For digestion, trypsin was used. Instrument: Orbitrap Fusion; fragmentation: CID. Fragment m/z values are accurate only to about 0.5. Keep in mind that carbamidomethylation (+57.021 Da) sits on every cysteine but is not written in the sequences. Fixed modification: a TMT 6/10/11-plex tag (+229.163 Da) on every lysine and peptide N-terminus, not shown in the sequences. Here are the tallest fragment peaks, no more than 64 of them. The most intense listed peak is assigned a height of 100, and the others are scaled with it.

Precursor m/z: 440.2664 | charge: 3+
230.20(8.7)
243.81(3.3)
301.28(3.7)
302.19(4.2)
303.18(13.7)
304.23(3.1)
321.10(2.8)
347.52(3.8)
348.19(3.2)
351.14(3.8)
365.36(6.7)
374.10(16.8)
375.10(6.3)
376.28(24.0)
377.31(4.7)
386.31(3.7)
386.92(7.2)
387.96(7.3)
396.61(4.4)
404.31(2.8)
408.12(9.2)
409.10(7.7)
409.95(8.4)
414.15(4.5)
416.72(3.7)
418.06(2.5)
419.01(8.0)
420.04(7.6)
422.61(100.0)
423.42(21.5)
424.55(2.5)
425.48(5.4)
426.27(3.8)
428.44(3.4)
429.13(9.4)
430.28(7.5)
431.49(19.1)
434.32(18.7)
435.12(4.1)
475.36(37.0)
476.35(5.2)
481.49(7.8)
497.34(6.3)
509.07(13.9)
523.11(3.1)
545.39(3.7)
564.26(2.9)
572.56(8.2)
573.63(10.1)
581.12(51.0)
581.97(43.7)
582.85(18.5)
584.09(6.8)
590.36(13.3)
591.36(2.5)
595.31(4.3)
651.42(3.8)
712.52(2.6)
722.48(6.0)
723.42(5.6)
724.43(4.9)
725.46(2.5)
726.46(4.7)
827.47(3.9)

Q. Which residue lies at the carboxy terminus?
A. Lysine, symbol K.

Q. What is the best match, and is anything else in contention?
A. RQSQDVK (highly likely)

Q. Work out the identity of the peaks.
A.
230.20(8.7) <?>
243.81(3.3) <?>
301.28(3.7) <?>
302.19(4.2) <?>
303.18(13.7) <?>
304.23(3.1) <?>
321.10(2.8) <?>
347.52(3.8) <?>
348.19(3.2) <?>
351.14(3.8) <?>
365.36(6.7) <?>
374.10(16.8) <?>
375.10(6.3) <?>
376.28(24.0) <y1>
377.31(4.7) <y1 13C>
386.31(3.7) <b1>
386.92(7.2) <?>
387.96(7.3) <?>
396.61(4.4) <?>
404.31(2.8) <?>
408.12(9.2) <?>
409.10(7.7) <?>
409.95(8.4) <?>
414.15(4.5) <?>
416.72(3.7) <?>
418.06(2.5) <?>
419.01(8.0) <?>
420.04(7.6) <?>
422.61(100.0) <b5++>
423.42(21.5) <?>
424.55(2.5) <?>
425.48(5.4) <?>
426.27(3.8) <?>
428.44(3.4) <?>
429.13(9.4) <?>
430.28(7.5) <?>
431.49(19.1) <?>
434.32(18.7) <parent-H2O+++>
435.12(4.1) <?>
475.36(37.0) <y2>
476.35(5.2) <y2 13C>
481.49(7.8) <?>
497.34(6.3) <?>
509.07(13.9) <?>
523.11(3.1) <?>
545.39(3.7) <?>
564.26(2.9) <?>
572.56(8.2) <?>
573.63(10.1) <?>
581.12(51.0) <?>
581.97(43.7) <?>
582.85(18.5) <?>
584.09(6.8) <?>
590.36(13.3) <y3>
591.36(2.5) <y3 13C>
595.31(4.3) <?>
651.42(3.8) <?>
712.52(2.6) <?>
722.48(6.0) <?>
723.42(5.6) <?>
724.43(4.9) <?>
725.46(2.5) <?>
726.46(4.7) <?>
827.47(3.9) <?>

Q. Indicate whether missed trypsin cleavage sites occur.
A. 1 missed, following R1.

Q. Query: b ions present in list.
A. b1 and b5.

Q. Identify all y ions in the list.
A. y1, y2 and y3.

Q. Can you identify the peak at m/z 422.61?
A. m/z 422.61 represents b5++, namely the first 5 residues (RQSQD), charge 2+.